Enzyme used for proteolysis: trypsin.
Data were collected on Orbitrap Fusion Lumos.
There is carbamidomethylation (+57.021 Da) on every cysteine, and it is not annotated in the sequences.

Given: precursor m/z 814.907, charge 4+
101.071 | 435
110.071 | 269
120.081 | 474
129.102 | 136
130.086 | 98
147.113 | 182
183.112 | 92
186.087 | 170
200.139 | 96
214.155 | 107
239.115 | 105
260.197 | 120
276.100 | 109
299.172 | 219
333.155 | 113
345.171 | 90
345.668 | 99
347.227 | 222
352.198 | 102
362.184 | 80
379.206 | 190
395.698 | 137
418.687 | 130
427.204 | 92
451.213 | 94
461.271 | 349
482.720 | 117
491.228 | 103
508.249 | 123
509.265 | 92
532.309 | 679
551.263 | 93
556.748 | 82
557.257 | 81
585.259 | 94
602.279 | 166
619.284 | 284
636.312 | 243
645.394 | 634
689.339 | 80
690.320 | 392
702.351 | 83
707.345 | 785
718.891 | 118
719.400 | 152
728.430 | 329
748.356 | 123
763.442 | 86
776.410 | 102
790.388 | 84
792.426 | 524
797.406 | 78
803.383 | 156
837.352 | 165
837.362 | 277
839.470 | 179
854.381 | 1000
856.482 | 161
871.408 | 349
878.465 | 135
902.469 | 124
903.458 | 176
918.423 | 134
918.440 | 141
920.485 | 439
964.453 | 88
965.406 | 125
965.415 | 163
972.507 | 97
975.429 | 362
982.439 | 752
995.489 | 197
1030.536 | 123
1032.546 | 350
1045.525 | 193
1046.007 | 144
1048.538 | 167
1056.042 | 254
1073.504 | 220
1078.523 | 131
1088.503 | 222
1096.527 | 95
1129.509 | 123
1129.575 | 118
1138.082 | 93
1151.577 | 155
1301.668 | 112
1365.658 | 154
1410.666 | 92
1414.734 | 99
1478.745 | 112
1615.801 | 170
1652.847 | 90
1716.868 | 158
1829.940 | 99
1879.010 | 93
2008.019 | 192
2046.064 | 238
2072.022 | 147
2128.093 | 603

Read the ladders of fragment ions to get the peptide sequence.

For the precursor at m/z 814.907 in charge state 4+, the neutral mass is 3255.599 Da.

Starting from water plus a proton (19.018), the y series reads from the C-terminus:
y1 147.113: +128.095 = K
y2 260.197: +113.084 = L/I
y3 347.227: +87.030 = S
y4 461.271: +114.044 = N
y5 532.309: +71.038 = A
y6 645.394: +113.085 = L/I
y7 792.426: +147.032 = M(+15.99)
y8 920.485: +128.059 = Q
y9 1048.538: +128.053 = Q
y ion 1365.658: +317.120 = perhaps M + W (order unknown)
y ion 1478.745: +113.087 = L/I
y ion 1615.801: +137.056 = H
y ion 1716.868: +101.067 = T
y ion 1829.940: +113.072 = L/I
y ion 2128.093: +298.153 = unidentified residues
Last y -> MH+ (whole peptide): 1128.51 = unidentified residues

The b ions, taken from the N-terminus, build up from a proton (1.007):
b ion 379.206: +378.199 = unidentified residues
b ion 508.249: +129.043 = E
b ion 636.312: +128.063 = Q
b ion 707.345: +71.033 = A
b ion 854.381: +147.036 = M(+15.99)
b ion 982.439: +128.058 = Q
b ion 1129.509: +147.070 = F

Together the steps give {378.199}EQAM[+15.9949]QF{298.153}LTHL{317.120}QQM[+15.9949]LANSLK, with each open stretch written as its mass. I and L are not distinguished.

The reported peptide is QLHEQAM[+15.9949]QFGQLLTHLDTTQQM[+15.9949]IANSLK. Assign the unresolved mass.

378.199: QLH, 378.202 by calculation
298.153: GQL, 298.164 by calculation
317.120: DTT, 317.122 by calculation
Its calculated mass is 3255.602 Da, and the precursor gives 3255.599.

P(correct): 99%
Labelled peaks: b7 (854.38), b6 (707.35), b8 (982.44), y5 (532.31), y6 (645.39), y19 (2128.09), y7 (792.43), immonium F (120.08), y8 (920.49), a1 (101.07), b6-NH3 (690.32), y4 (461.27), b22^3+ (871.41), y7-CH4SO (728.43), b5-NH3 (619.28), immonium H (110.07), y19-NH3^2+ (1056.04), b5 (636.31), y3 (347.23), internal-GQL (299.17), b17-NH3^2+ (995.49), b3 (379.21), y1 (147.11), y8-NH3 (903.46), y14 (1615.80), internal-GQ (186.09), y9 (1048.54), b7-NH3 (837.35), b8-NH3 (965.42), y8-CH4SO (856.48), y15 (1716.87), y12 (1365.66), b18-NH3^2+ (1046.01), b8-CH4SO (918.44), y1-H2O (129.10), b7-H2O^2+ (418.69), y8-H2O (902.47), y9-H2O (1030.54), b4 (508.25), b9 (1129.51), y2 (260.20), y20-NH3^2+ (1129.58), b8-H2O^2+ (482.72), internal-QFG (333.16), y12-CH4SO (1301.67), y13 (1478.75), internal-M[+15.9949]Q (276.10), a2 (214.16), internal-TH (239.12), b4-NH3 (491.23), internal-LTH (352.20), y16 (1829.94), b6-NH3^2+ (345.67), y1-NH3 (130.09), b19-NH3^2+ (1096.53), b10-NH3^2+ (585.26), y20^2+ (1138.08), b6-H2O^2+ (345.17), y15-CH4SO (1652.85), b9-NH3^2+ (556.75), b3-NH3 (362.18), b6-H2O (689.34)